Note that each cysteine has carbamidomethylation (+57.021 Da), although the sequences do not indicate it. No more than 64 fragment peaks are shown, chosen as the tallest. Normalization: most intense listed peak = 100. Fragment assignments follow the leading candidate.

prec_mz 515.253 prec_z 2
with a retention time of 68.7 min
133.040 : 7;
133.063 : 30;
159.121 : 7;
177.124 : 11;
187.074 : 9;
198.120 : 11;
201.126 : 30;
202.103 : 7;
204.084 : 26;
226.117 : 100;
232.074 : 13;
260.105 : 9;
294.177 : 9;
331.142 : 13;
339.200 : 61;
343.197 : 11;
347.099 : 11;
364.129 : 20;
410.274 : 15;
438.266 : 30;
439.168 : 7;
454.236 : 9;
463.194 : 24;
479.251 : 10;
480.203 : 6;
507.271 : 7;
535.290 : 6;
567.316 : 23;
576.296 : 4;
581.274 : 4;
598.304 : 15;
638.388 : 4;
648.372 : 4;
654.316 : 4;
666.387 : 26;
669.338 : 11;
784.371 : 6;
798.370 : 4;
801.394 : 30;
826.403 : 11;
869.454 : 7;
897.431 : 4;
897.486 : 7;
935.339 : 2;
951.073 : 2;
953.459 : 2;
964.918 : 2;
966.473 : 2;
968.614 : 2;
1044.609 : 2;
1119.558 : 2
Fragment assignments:
m/z 133.063: y1 +N
m/z 364.129: y3 +CA
m/z 463.194: y4 +V
m/z 801.394: y7 +PQI
m/z 454.236: b4
m/z 567.316: b5 +I
m/z 666.387: b6 +V
m/z 826.403: b7 +C
m/z 187.074: y2-NH3
m/z 347.099: y3-NH3
m/z 784.371: y7-NH3
m/z 648.372: b6-H2O
m/z 201.126: a2
m/z 638.388: a6
m/z 331.142: int VCA
m/z 598.304: int PQIVC
m/z 669.338: int PQIVCA
Proposed sequence: DLPQIVCAN, 0.99
Elemental formula: C43H72N12O15S
Monoisotopic mass: 1028.4961 Da
Explained intensity: 41%
Bonds covered: 6 of 8
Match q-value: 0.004
Cleavage: one end was not made by the enzyme
Order taken from the database: D1-L2, P3-Q4

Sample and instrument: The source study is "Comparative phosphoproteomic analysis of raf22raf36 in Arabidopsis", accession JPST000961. Sample organism: Arabidopsis thaliana. Enzymatic digestion was performed using trypsin. Which instrument? TripleTOF 5600.